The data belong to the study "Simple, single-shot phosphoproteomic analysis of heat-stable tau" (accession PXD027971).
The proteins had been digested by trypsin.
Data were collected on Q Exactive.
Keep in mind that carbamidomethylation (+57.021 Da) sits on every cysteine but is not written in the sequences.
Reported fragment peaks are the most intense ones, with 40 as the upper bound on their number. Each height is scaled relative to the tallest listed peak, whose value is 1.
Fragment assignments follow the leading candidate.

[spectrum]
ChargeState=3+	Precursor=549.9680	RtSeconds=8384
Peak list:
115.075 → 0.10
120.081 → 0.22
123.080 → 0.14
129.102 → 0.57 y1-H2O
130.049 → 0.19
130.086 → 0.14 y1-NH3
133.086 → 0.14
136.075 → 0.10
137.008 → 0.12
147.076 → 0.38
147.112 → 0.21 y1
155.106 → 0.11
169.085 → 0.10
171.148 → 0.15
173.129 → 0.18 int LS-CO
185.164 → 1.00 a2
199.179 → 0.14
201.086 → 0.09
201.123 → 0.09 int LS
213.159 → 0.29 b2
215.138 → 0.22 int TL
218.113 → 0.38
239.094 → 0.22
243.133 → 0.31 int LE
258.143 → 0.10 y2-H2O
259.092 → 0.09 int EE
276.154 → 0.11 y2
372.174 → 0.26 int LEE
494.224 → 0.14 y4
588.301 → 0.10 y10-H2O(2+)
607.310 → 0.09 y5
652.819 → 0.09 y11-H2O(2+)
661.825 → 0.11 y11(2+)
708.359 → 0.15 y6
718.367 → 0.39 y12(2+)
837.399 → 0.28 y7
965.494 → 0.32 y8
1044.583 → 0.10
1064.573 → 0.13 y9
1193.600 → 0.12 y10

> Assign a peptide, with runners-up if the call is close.
VILEEVKETLSMEK
Estimated confidence: 99%

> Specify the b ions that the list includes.
b2.

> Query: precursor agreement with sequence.
Theoretical m/z = 549.9673, thus error = +1.3 ppm.

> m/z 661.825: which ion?
The signal at m/z 661.825 corresponds to y11(2+), namely the last 11 residues (EEVKETLSMEK), charge 2+.